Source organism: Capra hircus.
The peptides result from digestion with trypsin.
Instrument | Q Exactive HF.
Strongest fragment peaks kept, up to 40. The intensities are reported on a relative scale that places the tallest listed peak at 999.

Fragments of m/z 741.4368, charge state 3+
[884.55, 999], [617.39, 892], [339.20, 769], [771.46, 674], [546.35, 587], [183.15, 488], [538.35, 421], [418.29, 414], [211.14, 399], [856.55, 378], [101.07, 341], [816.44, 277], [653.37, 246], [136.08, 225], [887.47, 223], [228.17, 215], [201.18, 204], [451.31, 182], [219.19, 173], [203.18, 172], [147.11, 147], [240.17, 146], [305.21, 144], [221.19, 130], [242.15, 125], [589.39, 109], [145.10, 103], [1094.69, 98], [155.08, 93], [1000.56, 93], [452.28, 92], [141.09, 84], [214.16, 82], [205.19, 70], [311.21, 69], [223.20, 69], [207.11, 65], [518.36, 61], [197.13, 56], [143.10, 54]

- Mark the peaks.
  451.31 -> y1 +K(+304.21), 538.35 -> y2 +S, 653.37 -> y3 +D, 816.44 -> y4 +Y, 887.47 -> y5 +A, 1000.56 -> y6 +L, 418.29 -> b1 +(+304.21)-L, 546.35 -> b2 +Q, 617.39 -> b3 +A, 771.46 -> b5 +PG, 884.55 -> b6 +I, 1094.69 -> b8 +PL, 518.36 -> a2, 589.39 -> a3, 856.55 -> a6, 155.08 -> int(PG), 183.15 -> int(IP-28), 211.14 -> int(IP), 214.16 -> int(LQ-28), 242.15 -> int(LQ), 339.20 -> int(PLQ), 452.28 -> int(IPLQ), 101.07 -> imm(Q), 136.08 -> imm(Y), 305.21 -> tag ion

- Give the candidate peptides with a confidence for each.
  (+304.21)-LQAPGIPLQLAYDSK(+304.21), very strong, 99%